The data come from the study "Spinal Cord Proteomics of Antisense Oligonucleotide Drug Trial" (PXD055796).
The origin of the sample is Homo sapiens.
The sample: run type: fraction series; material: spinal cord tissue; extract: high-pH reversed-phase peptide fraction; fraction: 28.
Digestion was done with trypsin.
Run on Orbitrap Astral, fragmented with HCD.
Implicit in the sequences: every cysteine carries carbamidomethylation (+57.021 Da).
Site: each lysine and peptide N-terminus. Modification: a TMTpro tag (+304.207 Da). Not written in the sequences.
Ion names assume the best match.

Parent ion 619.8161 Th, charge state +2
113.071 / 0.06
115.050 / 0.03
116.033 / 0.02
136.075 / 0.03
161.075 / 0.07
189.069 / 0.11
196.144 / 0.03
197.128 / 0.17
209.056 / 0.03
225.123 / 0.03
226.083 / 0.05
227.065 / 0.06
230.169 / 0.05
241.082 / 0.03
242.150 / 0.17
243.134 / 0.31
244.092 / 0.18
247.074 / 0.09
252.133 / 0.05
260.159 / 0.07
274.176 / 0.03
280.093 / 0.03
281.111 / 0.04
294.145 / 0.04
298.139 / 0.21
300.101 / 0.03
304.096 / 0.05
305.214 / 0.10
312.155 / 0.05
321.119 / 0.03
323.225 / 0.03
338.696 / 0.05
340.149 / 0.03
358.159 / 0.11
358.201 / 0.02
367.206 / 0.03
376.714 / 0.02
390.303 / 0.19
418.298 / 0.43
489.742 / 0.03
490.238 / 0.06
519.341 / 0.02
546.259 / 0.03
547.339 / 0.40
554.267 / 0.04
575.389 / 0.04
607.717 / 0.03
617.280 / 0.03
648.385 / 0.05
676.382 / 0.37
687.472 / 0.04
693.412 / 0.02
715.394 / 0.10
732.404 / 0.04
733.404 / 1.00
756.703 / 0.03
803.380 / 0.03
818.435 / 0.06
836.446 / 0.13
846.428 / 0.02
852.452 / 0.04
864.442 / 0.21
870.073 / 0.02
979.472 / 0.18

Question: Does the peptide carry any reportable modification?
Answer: No, none.

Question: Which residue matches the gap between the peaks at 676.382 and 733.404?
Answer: Gap 57.022: glycine (G), residue mass 57.021.

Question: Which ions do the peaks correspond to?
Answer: internal-GM-CO at 161.075, internal-GM at 189.069, y2-H2O at 242.150, y2-NH3 at 243.134, internal-DQ at 244.092, internal-MD at 247.074, y2 at 260.159, internal-GMD at 304.096, cleaved tag at 305.214, y3-NH3 at 358.159, a1 at 390.303, b1 at 418.298, a2 at 519.341, b2 at 547.339, a3 at 648.385, b3 at 676.382, b4-H2O at 715.394, b4 at 733.404, a5 at 836.446, b5-H2O at 846.428, b5 at 864.442, b6 at 979.472

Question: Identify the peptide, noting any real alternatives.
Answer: IEEGMDQI (0.99)

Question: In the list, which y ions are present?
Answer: y2.

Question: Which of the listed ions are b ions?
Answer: b1, b2, b3, b4, b5 and b6.